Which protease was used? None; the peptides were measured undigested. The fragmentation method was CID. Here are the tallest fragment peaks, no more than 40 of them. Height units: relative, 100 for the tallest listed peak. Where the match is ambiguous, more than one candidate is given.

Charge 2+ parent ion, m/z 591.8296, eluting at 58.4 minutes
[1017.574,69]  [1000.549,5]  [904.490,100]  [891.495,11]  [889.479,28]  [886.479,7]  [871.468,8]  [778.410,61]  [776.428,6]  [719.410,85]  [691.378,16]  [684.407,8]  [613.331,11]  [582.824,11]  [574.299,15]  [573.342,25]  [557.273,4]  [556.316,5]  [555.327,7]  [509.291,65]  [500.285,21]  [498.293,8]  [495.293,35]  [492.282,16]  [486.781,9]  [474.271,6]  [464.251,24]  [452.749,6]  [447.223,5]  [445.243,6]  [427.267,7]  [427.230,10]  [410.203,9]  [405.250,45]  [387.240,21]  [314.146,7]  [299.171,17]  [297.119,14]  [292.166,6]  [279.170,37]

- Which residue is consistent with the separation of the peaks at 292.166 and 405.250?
  The step is 113.084; leucine or isoleucine (L/I) has residue mass 113.084 and matches it.

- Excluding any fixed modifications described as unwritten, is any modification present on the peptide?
  No, nothing to report.

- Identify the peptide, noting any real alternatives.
  KYLSVQGQLF
Confidence: high, 99%

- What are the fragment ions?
  - 904.49: b8
- 719.41: b6
- 1017.57: b9
- 509.29: b9^2
- 778.41: y7
- 405.25: b3
- 279.17: y2
- 573.34: b5-18
- 464.25: y4
- 500.29: b9-18^2
- 387.24: b3-18
- 299.17: internal GQL
- 691.38: y6
- 492.28: b4
- 891.50: y8
- 582.82: precursor-18^2
- 427.23: internal QGQL
- 314.15: internal QGQ
- 886.48: b8-18
- 474.27: b4-18
- 776.43: b7
- 452.75: b8^2
- 292.17: b2
- 1000.55: b9-17
- 447.22: y4-17